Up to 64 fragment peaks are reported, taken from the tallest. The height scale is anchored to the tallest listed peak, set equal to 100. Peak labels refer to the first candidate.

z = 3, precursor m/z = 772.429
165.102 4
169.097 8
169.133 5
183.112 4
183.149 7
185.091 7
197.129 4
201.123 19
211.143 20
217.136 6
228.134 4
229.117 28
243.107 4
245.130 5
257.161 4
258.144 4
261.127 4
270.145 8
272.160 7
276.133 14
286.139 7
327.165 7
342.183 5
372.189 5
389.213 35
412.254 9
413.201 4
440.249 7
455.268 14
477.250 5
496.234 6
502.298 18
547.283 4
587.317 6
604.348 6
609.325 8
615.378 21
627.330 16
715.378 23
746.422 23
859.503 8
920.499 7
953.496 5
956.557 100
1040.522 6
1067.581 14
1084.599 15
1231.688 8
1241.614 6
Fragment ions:
| m/z | ion |
|---|---|
| 956.557 | y8 |
| 389.213 | y3 |
| 229.117 | b2 |
| 746.422 | y6 |
| 615.378 | y5 |
| 211.143 | int(LP) |
| 201.123 | a2 |
| 502.298 | y4 |
| 627.330 | b6-H2O |
| 276.133 | int(FQ) |
| 1067.581 | y9-NH3 |
| 455.268 | int(PLML) |
| 859.503 | y7 |
| 270.145 | int(PAT) |
| 169.097 | int(PA) |
| 1231.688 | y10 |
| 327.165 | int(PATG) |
| 440.249 | int(PATGL) |
| 272.160 | int(TGL) |
| 183.149 | int(LP-CO) |
| 217.136 | int(LM-CO) |
| 587.317 | int(PATGLF) |
| 953.496 | b10-H2O |
| 245.130 | int(LM) |
| 372.189 | y3-NH3 |
| 342.183 | int(PLM) |
| 243.107 | int(NQ) |
| 228.134 | int(IN) |
| 258.144 | y2-NH3 |
| 413.201 | b4-H2O |
| 257.161 | y2-H2O |
First choice: VETTTLPATGLFQPLMLINQK
Confidence: 90%
Modifications: none | Theoretical neutral mass: 2314.2607 Da | Share of listed intensity explained: 77% | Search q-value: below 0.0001 | Protein's organism: Saccharomyces cerevisiae | Residues the ladder does not order: V1-E2, T3-L11, F12-Q13, N19-K21

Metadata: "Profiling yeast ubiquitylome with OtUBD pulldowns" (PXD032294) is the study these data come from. The sample is from Saccharomyces cerevisiae. Experimental condition: material: whole cell lysate, affinity pulldown eluate; medium: YPD; time: mid-exponential phase. The peptides come from proteins digested with trypsin. The instrument was Q Exactive.